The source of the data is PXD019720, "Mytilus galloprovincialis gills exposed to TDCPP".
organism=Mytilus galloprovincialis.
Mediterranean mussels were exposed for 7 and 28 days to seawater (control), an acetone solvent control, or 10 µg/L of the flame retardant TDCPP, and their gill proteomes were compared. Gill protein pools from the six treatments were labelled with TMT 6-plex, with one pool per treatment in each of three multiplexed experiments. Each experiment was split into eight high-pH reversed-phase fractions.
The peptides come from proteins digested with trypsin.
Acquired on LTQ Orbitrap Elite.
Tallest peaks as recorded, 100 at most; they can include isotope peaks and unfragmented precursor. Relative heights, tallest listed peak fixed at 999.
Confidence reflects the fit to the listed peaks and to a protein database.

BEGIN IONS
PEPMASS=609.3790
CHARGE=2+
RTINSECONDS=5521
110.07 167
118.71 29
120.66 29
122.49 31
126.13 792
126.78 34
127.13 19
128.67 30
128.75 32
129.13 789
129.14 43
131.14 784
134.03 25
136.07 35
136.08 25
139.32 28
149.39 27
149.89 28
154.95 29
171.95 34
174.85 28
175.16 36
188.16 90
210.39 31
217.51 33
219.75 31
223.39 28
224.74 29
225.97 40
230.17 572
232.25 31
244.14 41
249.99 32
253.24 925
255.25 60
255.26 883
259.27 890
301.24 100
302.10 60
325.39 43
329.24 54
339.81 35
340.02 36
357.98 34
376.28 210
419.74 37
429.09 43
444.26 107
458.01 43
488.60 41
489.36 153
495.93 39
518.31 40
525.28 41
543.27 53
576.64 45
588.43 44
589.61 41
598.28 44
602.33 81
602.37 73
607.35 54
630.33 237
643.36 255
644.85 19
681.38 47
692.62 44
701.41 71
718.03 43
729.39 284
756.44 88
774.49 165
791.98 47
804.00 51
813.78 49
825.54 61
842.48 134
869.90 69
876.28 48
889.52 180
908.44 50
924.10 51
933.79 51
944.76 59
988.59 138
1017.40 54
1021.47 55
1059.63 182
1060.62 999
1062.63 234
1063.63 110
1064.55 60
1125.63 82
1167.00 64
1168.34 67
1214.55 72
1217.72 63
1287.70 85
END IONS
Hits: {"[+229.1629]-VDGEVIK[+229.1629]": "probable"}
Molecular formula: C49[13C]8H98N10[15N]2O16; Calculated monoisotopic mass: 1216.7433 Da; Error: +0.1 ppm; Share of listed intensity explained: 37%; Bond coverage: 5 of 6; Source protein: Cilia- and flagella-associated protein 43 (MGAL_10B058930, A0A8B6DYY6); Residues: 268-274; Observed mass: 1216.743 Da
Ions assigned:
y1: 376.28
y2: 489.36
y3: 588.43
y5: 774.49
y6: 889.52
b1: 329.24
b2: 444.26
b4: 630.33
b5: 729.39
b6: 842.48
a1: 301.24
a4: 602.33
cleaved tag: 230.17
tag reporter: 126.13
tag reporter: 127.13
tag reporter: 129.13
tag reporter: 129.14
tag reporter: 131.14